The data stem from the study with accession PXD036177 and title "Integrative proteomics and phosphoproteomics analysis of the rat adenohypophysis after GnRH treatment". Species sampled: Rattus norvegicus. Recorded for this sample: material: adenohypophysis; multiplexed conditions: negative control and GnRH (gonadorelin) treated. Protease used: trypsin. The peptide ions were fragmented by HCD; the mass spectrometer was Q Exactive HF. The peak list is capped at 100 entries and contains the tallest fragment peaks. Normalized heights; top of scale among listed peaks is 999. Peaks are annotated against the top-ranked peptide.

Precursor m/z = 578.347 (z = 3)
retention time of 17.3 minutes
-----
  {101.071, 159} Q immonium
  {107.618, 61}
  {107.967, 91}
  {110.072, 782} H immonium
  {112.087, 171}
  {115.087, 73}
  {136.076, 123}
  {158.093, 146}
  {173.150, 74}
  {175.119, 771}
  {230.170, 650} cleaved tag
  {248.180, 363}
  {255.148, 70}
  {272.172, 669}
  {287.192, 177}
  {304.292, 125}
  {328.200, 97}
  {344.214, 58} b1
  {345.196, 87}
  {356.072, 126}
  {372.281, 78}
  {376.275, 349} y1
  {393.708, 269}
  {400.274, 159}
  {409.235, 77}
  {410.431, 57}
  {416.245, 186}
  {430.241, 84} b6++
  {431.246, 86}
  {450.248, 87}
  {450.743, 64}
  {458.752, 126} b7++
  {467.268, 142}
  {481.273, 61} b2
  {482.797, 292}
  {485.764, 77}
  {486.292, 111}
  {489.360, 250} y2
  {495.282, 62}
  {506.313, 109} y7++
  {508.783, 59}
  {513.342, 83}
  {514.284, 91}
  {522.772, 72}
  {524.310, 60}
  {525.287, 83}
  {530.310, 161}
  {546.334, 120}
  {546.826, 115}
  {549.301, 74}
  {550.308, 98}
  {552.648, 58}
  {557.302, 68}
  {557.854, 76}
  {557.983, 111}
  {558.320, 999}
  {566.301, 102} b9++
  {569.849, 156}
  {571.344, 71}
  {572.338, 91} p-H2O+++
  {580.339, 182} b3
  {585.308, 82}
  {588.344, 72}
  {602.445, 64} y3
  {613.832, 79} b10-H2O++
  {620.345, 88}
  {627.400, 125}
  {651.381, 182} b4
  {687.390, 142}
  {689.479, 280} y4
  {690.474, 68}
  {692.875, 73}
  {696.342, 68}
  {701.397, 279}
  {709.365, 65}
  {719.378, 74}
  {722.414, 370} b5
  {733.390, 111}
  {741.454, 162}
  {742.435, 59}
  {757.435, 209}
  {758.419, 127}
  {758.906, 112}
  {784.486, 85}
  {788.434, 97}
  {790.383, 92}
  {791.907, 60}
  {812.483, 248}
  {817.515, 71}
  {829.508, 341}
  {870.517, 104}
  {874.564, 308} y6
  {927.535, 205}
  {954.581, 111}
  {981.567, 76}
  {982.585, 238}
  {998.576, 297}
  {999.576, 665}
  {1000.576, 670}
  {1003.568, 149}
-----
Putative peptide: (tmt)-NHVAAHGQSLLK(tmt)
Match probability: 0.99
Modifications: a TMT 6/10/11-plex tag on the N-terminus and a TMT 6/10/11-plex tag on K12
Molecular formula: C71[13C]8H131N21[15N]2O20
Calculated monoisotopic mass: 1732.0150 Da
Explained intensity: 25%
Backbone bonds with an ion: 11 of 11
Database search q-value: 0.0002
Residues the ladder does not order: none